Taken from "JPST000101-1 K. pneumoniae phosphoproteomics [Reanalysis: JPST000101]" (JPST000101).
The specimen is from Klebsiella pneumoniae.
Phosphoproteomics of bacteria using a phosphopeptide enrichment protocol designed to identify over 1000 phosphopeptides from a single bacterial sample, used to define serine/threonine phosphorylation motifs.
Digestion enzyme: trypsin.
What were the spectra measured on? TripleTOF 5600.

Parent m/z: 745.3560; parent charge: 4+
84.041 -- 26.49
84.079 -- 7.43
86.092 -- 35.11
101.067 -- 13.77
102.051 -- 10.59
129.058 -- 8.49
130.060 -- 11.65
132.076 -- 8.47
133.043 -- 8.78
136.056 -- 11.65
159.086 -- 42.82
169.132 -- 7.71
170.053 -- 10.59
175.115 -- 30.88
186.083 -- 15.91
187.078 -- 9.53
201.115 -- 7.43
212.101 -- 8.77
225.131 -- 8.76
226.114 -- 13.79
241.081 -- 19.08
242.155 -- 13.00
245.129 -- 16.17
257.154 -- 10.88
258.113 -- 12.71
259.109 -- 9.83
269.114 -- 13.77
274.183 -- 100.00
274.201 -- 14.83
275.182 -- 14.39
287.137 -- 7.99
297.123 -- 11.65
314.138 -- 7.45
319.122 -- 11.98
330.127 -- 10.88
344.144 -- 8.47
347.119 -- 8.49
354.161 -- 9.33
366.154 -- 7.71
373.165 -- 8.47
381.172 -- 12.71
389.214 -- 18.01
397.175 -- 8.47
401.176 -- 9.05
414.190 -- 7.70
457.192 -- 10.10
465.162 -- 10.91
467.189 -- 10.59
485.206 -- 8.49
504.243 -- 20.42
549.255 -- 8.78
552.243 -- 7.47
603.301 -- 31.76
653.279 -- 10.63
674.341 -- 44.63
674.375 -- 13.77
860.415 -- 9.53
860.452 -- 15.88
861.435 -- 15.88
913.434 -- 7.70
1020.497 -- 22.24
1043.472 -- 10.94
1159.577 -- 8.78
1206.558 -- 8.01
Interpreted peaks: 175.115 is y1, 274.183 is y2, 389.214 is y3, 504.243 is y4, 603.301 is y5, 674.341 is y6, 860.415 is y7, 186.083 is b2, 287.137 is b3, 257.154 is y2-NH3, 397.175 is b4-H2O, 485.206 is b5-NH3, 913.434 is b8-H2O, 330.127 is int VDD, 344.144 is int DEV, 373.165 is int KDE, 84.079 is immonium K-NH3, 133.043 is immonium C(cam)
Best hit: QGTQSWKDEVLMIQEGQC[Carbamidomethyl]WAVDDVR
P(correct): 0.90
Next best: nothing close
Calculated mass: 2977.3698 Da
Bonds covered: 9 of 24
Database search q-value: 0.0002